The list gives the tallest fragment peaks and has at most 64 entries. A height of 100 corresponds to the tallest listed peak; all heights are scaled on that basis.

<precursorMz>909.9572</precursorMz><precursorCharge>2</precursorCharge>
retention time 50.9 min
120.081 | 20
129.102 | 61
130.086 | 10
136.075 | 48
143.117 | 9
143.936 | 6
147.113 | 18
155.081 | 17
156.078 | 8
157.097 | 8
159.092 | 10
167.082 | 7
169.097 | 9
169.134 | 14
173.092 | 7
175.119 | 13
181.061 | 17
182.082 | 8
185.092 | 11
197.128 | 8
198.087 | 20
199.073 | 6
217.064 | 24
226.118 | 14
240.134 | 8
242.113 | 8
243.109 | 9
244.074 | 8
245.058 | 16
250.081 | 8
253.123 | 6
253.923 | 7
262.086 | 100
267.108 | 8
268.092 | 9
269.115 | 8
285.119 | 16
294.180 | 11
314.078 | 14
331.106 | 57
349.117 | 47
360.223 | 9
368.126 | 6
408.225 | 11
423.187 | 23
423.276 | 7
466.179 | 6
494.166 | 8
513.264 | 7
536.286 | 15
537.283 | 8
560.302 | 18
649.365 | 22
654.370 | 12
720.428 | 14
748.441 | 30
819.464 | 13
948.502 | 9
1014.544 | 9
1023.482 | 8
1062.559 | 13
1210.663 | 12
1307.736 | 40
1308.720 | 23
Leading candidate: M(ox)NSYPPVNQLVAENVK
Confidence: 0.99
Modifications: oxidation on M1
Theoretical neutral mass: 1817.8982 Da
Neutral mass: 1817.900 Da
Order not fixed by the main ion series: M1-N2, P6-V7, N8-V11, A12-E13, N14-V15
Fragment matches:
y1: 147.113
y3: 360.223
y5: 560.302
y9: 1014.544
y11: 1210.663
y12: 1307.736
y12 2+: 654.370
b2: 262.086
b3: 349.117
y1-H2O: 129.102
y1-NH3: 130.086
b2-CH4SO: 198.087
b2-H2O: 244.074
b2-NH3: 245.058
b3-CH4SO: 285.119
b3-H2O: 331.106
b4-H2O: 494.166
int PPV: 294.180
int PPVN: 408.225
int PPVNQL: 649.365
Imm-Y: 136.075

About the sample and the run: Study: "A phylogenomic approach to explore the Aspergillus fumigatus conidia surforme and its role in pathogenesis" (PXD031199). The sample was digested using trypsin. The measurements were made on Q Exactive HF.